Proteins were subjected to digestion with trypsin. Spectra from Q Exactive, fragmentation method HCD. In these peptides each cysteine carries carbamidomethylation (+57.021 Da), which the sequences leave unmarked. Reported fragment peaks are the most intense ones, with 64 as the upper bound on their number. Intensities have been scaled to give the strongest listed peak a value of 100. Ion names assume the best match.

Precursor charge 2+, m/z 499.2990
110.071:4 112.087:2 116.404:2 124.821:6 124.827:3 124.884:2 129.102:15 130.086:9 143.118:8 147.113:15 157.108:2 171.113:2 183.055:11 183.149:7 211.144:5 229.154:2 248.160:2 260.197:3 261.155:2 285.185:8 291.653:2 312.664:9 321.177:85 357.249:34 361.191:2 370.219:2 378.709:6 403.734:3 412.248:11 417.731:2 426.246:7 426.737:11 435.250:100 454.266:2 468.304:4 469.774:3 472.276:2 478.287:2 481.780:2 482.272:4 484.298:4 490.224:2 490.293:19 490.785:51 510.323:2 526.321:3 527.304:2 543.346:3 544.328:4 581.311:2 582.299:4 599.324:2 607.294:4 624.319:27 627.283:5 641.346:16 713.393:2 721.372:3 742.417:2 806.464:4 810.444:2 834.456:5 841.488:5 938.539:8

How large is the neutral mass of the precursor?
The value is 996.583 Da, the product of (m/z − 1.00728) and 2.

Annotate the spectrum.
- 321.177: b5^2
- 490.785: precursor-17^2
- 357.249: y3
- 624.319: b5-17
- 490.293: precursor-18^2
- 641.346: b5
- 147.113: y1
- 129.102: y1-18
- 312.664: b5-17^2
- 130.086: y1-17
- 426.246: b7^2
- 183.149: int PI-28
- 834.456: b7-17
- 211.144: int PI
- 841.488: y7
- 482.272: int RDPI
- 526.321: b4
- 260.197: y2
- 721.372: b6-17
- 361.191: b6-17^2
- 370.219: b3
- 742.417: y6
- 454.266: y4-18
- 472.276: y4
- 112.087: imm. R-17
- 417.731: b7-17^2

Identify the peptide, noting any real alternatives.
1. RVNRDPIK (confidence 99%)